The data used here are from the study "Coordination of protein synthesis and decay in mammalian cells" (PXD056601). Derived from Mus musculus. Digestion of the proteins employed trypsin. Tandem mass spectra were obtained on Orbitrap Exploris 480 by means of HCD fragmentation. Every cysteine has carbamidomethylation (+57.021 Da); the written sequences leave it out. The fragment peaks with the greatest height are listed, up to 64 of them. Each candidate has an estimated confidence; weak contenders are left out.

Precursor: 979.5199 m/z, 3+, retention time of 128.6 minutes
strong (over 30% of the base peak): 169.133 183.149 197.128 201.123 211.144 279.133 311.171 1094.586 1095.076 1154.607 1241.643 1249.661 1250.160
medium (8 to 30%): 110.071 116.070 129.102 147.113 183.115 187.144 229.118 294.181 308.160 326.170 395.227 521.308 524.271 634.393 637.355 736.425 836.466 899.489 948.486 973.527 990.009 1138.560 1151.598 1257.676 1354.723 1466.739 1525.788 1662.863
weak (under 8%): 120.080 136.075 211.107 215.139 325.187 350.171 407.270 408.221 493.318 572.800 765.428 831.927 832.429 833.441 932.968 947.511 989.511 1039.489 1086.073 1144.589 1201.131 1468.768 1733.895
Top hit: EVPLPVNPILMAHGNISPSAYVLETFK, 99%
PTMs: none | Calculated mass: 2935.5518 Da | Precursor mass error: -4.7 ppm | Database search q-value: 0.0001 | Protein: WD repeat-containing protein 3 (Wdr3, Q8BHB4) | Observed mass: 2935.538 Da | Stretches of unproven order: E1-V2, P8-I9, P18-A20
Annotated peaks:
y1: 147.113
y2: 294.181
y3: 395.227
y4: 524.271
y5: 637.355
y6: 736.425
y7: 899.489
y10: 1154.607
y11: 1241.643
y12: 1354.723
y13: 1468.768
y14: 1525.788
y15++: 831.927
y16: 1733.895
y17++: 932.968
y18++: 989.511
y20++: 1094.586
y21++: 1151.598
y22++: 1201.131
y23++: 1249.661
b2: 229.118
b3: 326.170
y1-H2O: 129.102
y20-NH3++: 1086.073
b2-H2O: 211.107
b3-H2O: 308.160
a2: 201.123
precursor-H2O+++: 973.527
int. VP-CO: 169.133
int. PL-CO: 183.149
int. VP: 197.128
int. PL: 211.144
int. PVN: 311.171
int. NPI: 325.187
int. PVNP: 408.221
int. PLPVN: 521.308
int. PVNPIL: 634.393
immonium H: 110.071
immonium F: 120.080
immonium Y: 136.075
y15++ M+1: 832.429
y18++ M+1: 990.009
y23++ M+1: 1250.160